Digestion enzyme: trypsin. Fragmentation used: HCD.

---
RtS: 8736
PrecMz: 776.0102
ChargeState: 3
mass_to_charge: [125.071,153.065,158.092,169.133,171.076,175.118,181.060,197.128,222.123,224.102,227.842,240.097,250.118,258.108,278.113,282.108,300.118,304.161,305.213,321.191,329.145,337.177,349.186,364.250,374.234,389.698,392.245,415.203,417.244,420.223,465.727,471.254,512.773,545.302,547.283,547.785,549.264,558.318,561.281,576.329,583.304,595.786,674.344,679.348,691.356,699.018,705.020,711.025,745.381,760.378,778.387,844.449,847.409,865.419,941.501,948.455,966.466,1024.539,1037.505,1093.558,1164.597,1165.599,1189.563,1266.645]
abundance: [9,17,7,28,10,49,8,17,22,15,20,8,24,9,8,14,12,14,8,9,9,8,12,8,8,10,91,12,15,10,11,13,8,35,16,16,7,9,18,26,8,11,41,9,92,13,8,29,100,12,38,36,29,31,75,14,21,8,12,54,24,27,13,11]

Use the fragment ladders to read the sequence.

At charge 3+, a precursor m/z of 776.0102 gives a neutral mass of 2325.009 Da.

y series (read from the C-terminus; start 19.018, water plus a proton):
y1 175.118: +156.100 = R
y2 304.161: +129.043 = E
y3 417.244: +113.083 = L/I
y4 545.302: +128.058 = Q
y5 674.344: +129.042 = E
y6 745.381: +71.037 = A
y7 844.449: +99.068 = V
y8 941.501: +97.052 = P
From the last y ion up to MH+: 1384.52 = a gap (residues unknown)

b ladder as read from the N-terminus, with a proton (1.007) as the base:
b1 392.245: +391.238 = S with the terminal +304.21
b3 576.329: +184.084 = a gap (could be P + S, in either order)
b4 691.356: +115.027 = D
b5 778.387: +87.031 = S
b6 865.419: +87.032 = S
b7 966.466: +101.047 = T
b8 1037.505: +71.039 = A

The complement of y 941.501 lies 348.02 from b 1037.505: a gap (residues unknown)

These singly charged ions give only part of the sequence: [+304.2071]-S[gap 184.084]DSSTA[gap 348.02]PVAEQLER. I and L are not distinguished.

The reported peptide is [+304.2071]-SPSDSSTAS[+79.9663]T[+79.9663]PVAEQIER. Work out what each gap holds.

Gap 184.084 -> PS (184.085)
Gap 348.02 -> S[+79.9663]T[+79.9663] (348.012)
Whole peptide: calculated 2325.010 Da, measured 2325.009.

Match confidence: 99%
What each peak is:
y6 745.381
b4 691.356
b1 392.245
y8 941.501
y1 175.118
y5 674.344
b5 778.387
y7 844.449
y4 545.302
b6 865.419
b6-H2O 847.409
internal PV-CO 169.133
b3 576.329
b7 966.466
internal PV 197.128
y3 417.244
y2 304.161
internal PSD-H2O 282.108
b7-H2O 948.455
y8^2+ 471.254
b8 1037.505
b5-H2O 760.378
internal PSD 300.118
internal AEQ 329.145
b3-H2O 558.318
internal EQ 258.108
cleaved tag 305.213
y9-H3PO4 1024.539
a1 364.250
internal EQ-H2O 240.097
y9-H3PO4^2+ 512.773
y1-NH3 158.092